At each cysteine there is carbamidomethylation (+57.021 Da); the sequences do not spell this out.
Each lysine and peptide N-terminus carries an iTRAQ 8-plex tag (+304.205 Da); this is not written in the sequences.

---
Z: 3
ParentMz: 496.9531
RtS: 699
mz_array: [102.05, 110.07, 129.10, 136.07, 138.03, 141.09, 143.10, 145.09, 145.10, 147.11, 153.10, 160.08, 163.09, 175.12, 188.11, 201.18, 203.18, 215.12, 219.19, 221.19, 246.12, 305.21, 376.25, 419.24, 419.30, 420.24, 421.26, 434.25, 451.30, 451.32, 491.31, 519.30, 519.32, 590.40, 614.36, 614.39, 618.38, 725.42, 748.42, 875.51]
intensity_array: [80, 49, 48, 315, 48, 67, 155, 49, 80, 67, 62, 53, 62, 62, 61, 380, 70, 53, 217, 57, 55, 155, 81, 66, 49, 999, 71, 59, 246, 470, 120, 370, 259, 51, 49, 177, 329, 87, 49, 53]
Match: DVVEQYK, probability 0.98
Modifications: only the fixed ones
Calculated monoisotopic mass: 1487.8445 Da
Matched intensity: 44%
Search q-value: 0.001
Protein: Pyruvate, phosphate dikinase (Ahy_B01g055796, A0A445AX60)
Location: 184-190
Taxon: Arachis hypogaea
Precursor neutral mass: 1487.837 Da
Order not shown by the fragments: E4-Q5
Peak annotations: 420.24: b1, 451.32: y1, 519.30: b2, 618.38: b3, 614.39: y2, 491.31: a2, 725.42: y3-NH3

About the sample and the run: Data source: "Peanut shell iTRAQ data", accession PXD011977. The sample was sourced from Arachis hypogaea. Recorded for this sample: run type: fraction series; material: shell; extract: high-pH reversed-phase peptide fraction; itraq channels: mixed treatment conditions. The proteins underwent trypsin digestion. Instrument: TripleTOF 5600.